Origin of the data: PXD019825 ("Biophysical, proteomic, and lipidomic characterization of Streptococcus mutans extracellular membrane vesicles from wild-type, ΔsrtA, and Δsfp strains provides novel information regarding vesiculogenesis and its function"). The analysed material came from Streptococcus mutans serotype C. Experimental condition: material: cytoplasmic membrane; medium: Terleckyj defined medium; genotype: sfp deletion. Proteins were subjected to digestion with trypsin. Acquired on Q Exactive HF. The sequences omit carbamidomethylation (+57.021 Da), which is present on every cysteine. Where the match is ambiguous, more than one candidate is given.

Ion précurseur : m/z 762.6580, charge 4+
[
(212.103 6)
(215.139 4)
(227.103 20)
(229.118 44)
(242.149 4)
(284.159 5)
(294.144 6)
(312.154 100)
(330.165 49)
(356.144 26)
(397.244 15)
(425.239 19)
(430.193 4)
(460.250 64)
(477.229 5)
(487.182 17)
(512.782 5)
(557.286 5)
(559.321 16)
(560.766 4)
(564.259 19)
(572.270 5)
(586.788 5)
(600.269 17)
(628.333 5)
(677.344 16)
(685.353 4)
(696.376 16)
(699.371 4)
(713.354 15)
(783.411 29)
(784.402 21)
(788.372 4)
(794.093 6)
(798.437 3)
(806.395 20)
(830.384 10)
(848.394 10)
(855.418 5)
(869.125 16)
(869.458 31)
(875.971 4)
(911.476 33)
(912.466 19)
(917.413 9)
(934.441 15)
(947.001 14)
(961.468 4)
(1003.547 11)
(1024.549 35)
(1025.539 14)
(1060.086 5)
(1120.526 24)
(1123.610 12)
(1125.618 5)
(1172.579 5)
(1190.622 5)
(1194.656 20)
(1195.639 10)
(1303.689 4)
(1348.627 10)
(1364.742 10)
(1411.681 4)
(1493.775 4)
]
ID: DLTIPEEMLLAAKEEGIAVLQSHVPTSR
ID confidence: confident
Molecular formula: C133H223N35O44S | Calculated mass: 3046.6009 Da | Precursor error: +0.7 ppm | Matched intensity: 67% | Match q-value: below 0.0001 | Taxon: Streptococcus mutans | Observed mass: 3046.603 Da
Marked peaks:
215.139  internal LT
227.103  internal PE
229.118  b2
242.149  internal LQ
312.154  b3-H2O
330.165  b3
356.144  internal PEE
425.239  b4-H2O
460.250  y4
487.182  internal PEEM
512.782  y9++
559.321  y5
600.269  internal PEEML
696.376  y6
713.354  internal PEEMLL
783.411  y7
869.125  y24+++
869.458  y24+++ isotope
875.971  y16++
911.476  y8
947.001  y18++
1003.547  y19++
1024.549  y9
1060.086  y20++
1123.610  y10
1125.618  y21++
1194.656  y11
1364.742  y13